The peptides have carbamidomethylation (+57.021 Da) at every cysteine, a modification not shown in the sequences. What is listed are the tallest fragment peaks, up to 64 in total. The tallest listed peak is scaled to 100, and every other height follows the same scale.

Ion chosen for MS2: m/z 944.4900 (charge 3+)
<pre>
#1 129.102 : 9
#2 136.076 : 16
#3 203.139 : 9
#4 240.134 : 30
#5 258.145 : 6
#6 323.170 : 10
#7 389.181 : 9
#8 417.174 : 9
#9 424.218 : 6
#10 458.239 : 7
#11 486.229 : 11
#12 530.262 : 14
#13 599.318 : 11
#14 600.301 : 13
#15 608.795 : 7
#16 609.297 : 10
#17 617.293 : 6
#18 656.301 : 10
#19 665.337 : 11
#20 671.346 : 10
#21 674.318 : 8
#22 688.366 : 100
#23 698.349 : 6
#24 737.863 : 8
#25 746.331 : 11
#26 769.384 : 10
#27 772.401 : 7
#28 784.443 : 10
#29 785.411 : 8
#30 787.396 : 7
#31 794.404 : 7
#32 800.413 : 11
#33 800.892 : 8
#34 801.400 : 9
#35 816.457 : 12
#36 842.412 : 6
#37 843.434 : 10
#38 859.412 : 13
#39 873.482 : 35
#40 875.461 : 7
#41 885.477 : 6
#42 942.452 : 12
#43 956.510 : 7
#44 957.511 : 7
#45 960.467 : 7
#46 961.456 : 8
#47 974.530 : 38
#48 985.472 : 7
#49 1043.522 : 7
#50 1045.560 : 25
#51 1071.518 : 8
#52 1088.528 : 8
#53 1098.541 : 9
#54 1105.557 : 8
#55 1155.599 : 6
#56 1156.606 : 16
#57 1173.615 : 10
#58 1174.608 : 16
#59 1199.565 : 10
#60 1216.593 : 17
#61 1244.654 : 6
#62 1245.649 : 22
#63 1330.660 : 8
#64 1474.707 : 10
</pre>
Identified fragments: 203.139 (y2+); 688.366 (y6+); 816.457 (y7+); 873.482 (y8+); 974.530 (y9+); 1045.560 (y10+); 1173.615 (y11+); 1244.654 (y12+); 258.145 (b3+); 674.318 (b7+); 787.396 (b8+); 1474.707 (b14+); 671.346 (y6-NH3+); 956.510 (y9-H2O+); 957.511 (y9-NH3+); 1156.606 (y11-NH3+); 240.134 (b3-H2O+); 656.301 (b7-H2O+); 769.384 (b8-H2O+); 985.472 (b10-H2O+); 1098.541 (b11-H2O+); 323.170 (PPQ internal); 389.181 (PQY internal); 417.174 (PDGF internal); 530.262 (PDGFL internal); 599.318 (PPQYI internal); 617.293 (PDGFLS internal); 136.076 (immonium Y)
Suggested sequence: ASVPDGFLSELTQQ(+0.98)LAQATGKPPQYIA - 40%; alternatively ASVPDGFLSELTQ(+0.98)QLAQATGKPPQYIA - 40%; alternatively ASVPDGFLSELTQQLAQ(+0.98)ATGKPPQYIA - 5%
These differ only in where the modification sits.
Source protein: Macrophage migration inhibitory factor (MIF, P14174)
Residues: 13-39

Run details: The sample is from Homo sapiens. The sample: run type: fraction series; strain: HEK293; material: cells; fraction: 08. The data were collected using HCD fragmentation.